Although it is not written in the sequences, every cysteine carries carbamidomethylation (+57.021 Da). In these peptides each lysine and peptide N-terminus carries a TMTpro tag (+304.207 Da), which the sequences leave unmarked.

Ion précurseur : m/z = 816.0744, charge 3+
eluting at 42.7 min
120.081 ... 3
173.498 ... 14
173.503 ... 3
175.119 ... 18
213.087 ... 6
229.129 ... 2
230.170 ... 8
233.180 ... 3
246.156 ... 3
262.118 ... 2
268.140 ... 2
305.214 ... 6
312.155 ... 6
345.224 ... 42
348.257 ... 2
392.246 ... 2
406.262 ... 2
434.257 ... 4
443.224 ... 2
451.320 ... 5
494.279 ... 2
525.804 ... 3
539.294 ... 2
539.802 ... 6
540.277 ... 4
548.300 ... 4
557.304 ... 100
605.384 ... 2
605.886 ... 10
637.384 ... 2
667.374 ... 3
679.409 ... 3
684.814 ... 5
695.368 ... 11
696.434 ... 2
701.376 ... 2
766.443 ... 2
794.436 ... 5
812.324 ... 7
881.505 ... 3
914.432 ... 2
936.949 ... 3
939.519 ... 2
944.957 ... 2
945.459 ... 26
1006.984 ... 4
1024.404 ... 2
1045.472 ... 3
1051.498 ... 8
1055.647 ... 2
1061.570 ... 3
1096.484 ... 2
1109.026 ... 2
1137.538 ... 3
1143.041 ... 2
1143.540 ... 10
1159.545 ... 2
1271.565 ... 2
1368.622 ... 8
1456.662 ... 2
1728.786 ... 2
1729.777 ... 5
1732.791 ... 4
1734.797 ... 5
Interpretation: ENFVAGRPPEMGQGDPDVAR, secure
Mods: only the fixed ones
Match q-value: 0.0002
Observed mass: 2445.201 Da
Order taken from the database: A5-R7, P9-E10, G12-D15, P16-D17
Matched peaks: immonium F at 120.081 | y1 at 175.119 | int DP at 213.087 | y2-NH3 at 229.129 | y2 at 246.156 | int NF at 262.118 | tag ion at 305.214 | int PDV at 312.155 | y3 at 345.224 | a1 at 406.262 | b1 at 434.257 | y4-NH3 at 443.224 | y5-H2O at 539.294 | b7++ at 539.802 | y5-NH3 at 540.277 | b2 at 548.300 | y5 at 557.304 | a3 at 667.374 | y13++ at 684.814 | b3 at 695.368 | b10++ at 701.376 | a4 at 766.443 | b4 at 794.436 | y9 at 914.432 | b15-NH3++ at 936.949 | b15++ at 945.459 | y19++ at 1006.984 | y10 at 1045.472 | b17++ at 1051.498 | b7-NH3 at 1061.570 | y12 at 1271.565 | y13 at 1368.622

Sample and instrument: This sample is of Rattus norvegicus origin. Proteins were proteolysed with trypsin. Fragmentation by HCD; spectra measured on Orbitrap Fusion.